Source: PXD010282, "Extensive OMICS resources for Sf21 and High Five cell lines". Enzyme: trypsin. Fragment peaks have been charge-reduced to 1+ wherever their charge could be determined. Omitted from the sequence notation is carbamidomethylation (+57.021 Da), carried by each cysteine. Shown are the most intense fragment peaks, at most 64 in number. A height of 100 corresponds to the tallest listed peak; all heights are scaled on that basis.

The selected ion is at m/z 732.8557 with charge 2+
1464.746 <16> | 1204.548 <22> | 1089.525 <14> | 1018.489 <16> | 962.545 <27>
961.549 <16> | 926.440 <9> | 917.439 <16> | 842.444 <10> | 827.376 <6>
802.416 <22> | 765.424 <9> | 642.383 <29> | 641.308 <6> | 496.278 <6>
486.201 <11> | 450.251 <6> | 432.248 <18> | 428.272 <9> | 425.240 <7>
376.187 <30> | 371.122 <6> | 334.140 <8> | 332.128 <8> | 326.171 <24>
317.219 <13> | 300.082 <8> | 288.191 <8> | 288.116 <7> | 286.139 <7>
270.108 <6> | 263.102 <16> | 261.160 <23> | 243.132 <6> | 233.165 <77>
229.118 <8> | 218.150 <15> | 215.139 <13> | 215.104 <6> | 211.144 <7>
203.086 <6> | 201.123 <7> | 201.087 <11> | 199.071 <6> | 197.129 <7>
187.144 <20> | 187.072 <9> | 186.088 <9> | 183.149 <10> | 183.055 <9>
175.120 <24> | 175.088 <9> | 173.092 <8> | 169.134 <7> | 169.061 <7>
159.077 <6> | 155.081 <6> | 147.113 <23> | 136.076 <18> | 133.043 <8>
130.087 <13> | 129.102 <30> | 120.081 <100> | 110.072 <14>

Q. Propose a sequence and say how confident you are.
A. LFDATDCPIDVAK - almost certain

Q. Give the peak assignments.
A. 120.081 immonium F, 129.102 y1-H2O, 130.087 y1-NH3, 133.043 immonium C(cam), 147.113 y1, 155.081 int(AT-H2O), 159.077 int(DA-CO), 173.092 int(AT), 183.149 int(PI-CO), 187.072 int(DA), 201.123 y2-NH3, 211.144 int(PI), 215.104 int(DV), 218.150 y2, 229.118 int(ID), 233.165 a2, 261.160 b2, 263.102 int(FD), 286.139 int(DVA), 317.219 y3, 326.171 int(PID), 334.140 int(FDA), 376.187 b3, 425.240 int(PIDV), 432.248 y4, 486.201 int(DCPI), 496.278 int(PIDVA), 642.383 y6, 802.416 y7, 917.439 y8, 1018.489 y9, 1089.525 y10, 1204.548 y11

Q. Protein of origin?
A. Serine/threonine-protein kinase TOR (SFRICE_000979, A0A2H1WT31, Spodoptera frugiperda), residues 1080 to 1092; the same sequence is also encoded elsewhere (other genes: 1).

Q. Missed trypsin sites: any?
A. No, none.

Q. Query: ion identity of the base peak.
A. Peak at m/z 120.081, assigned immonium F: the immonium ion of phenylalanine.